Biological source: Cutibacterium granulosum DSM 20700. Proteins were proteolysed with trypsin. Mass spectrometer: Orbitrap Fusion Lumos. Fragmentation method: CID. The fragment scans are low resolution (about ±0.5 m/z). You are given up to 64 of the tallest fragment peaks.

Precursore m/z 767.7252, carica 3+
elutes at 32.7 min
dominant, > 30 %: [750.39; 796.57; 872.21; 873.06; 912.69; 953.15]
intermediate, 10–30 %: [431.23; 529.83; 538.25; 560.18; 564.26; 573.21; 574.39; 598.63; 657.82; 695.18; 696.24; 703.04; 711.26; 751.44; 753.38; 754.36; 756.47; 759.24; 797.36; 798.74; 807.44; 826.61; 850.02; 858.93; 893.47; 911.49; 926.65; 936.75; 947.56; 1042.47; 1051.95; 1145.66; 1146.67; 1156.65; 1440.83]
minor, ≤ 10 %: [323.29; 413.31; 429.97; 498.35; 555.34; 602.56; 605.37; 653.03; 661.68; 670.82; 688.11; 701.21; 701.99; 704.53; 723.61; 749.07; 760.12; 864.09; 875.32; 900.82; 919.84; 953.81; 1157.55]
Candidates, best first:
  TVETKPFPQGAPHNGLEWHR [good]
Molecular formula: C104H153N31O29; Bonds covered: 6 of 19; Taxon: Cutibacterium granulosum; Measured neutral mass: 2300.154 Da; Residues whose order the peaks leave open: T1-T4, P6-A11, P12-H13, G15-E17, W18-R20
Matched peaks: y3 498.35, y7 911.49, y9 1145.66, y15(2+) 872.21, b4 431.23, b11 1156.65, b14(2+) 753.38, b4-H2O 413.31, y7-H2O or b17-H2O(2+) 893.47, y9 iso1 1146.67, b11 iso1 1157.55